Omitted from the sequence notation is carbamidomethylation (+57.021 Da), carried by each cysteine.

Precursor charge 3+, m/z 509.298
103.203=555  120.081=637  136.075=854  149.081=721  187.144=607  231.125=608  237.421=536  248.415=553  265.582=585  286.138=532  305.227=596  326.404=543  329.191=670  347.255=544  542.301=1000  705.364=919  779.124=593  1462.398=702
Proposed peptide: AVDIPIVLYNVPGR 90%
Modified residues: none; Calculated monoisotopic mass: 1524.8664 Da; Share of listed intensity explained: 34%; Bonds covered: 4 of 13; Residues whose order the peaks leave open: A1-D3, I4-L8, N10-V11, P12-R14
Peaks accounted for:
- 329.191: y3
- 542.301: y5
- 705.364: y6
- 286.138: b3
- 136.075: immonium Y

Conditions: Experimental condition: organism: Homo sapiens; material: ancient dental calculus; protein fraction: insoluble (GuHCl). Digestion: trypsin.